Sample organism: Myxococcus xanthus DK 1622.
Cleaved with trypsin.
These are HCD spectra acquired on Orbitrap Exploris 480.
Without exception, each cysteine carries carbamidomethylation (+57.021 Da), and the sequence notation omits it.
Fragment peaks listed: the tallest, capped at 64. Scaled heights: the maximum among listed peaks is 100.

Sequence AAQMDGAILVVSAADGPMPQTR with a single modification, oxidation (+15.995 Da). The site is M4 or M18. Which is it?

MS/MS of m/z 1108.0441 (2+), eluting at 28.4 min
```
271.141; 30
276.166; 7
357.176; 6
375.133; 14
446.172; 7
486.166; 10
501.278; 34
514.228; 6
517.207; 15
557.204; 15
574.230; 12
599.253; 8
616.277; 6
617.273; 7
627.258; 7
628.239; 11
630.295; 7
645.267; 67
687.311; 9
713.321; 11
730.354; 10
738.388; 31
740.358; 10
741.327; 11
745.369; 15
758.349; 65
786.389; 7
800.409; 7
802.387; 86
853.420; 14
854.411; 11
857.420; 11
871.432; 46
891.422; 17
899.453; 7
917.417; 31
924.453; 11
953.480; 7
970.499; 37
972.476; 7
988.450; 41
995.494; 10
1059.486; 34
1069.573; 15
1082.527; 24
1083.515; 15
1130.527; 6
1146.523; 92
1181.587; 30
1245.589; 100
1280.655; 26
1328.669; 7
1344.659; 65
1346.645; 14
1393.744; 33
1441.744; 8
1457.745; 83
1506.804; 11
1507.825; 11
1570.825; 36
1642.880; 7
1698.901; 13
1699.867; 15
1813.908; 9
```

Looking at y7+ at 802.387, y11+ at 1146.523 and y12+ at 1245.589, the match is with M18, not with M4. The site of modification is M18; the peptide is AAQMDGAILVVSAADGPM(ox)PQTR.

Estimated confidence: almost certain, 98%
Annotation:
| m/z | ion |
|---|---|
| 271.141 | b3+ |
| 276.166 | y2+ |
| 357.176 | int DGAI |
| 375.133 | int QMD |
| 446.172 | int AQMD |
| 501.278 | y4+ |
| 517.207 | b5+ |
| 557.204 | b6-NH3+ |
| 574.230 | b6+ |
| 617.273 | a7+ |
| 627.258 | b7-H2O+ |
| 628.239 | b7-NH3+ |
| 645.267 | b7+ |
| 730.354 | a8+ |
| 738.388 | y7-CH4SO+ |
| 741.327 | b8-NH3+ |
| 745.369 | y6+ |
| 758.349 | b8+ |
| 802.387 | y7+ |
| 853.420 | b9-H2O+ |
| 854.411 | b9-NH3+ |
| 871.432 | b9+ |
| 917.417 | y8+ |
| 924.453 | y9-CH4SO+ |
| 953.480 | b10-NH3+ |
| 970.499 | b10+ |
| 988.450 | y9+ |
| 995.494 | y10-CH4SO+ |
| 1059.486 | y10+ |
| 1069.573 | b11+ |
| 1082.527 | y11-CH4SO+ |
| 1146.523 | y11+ |
| 1181.587 | y12-CH4SO+ |
| 1245.589 | y12+ |
| 1280.655 | b14-H2O+ |
| 1344.659 | y13+ |
| 1393.744 | y14-CH4SO+ |
| 1457.745 | y14+ |
| 1570.825 | y15+ |
| 1698.901 | y17+ |
| 1813.908 | y18+ |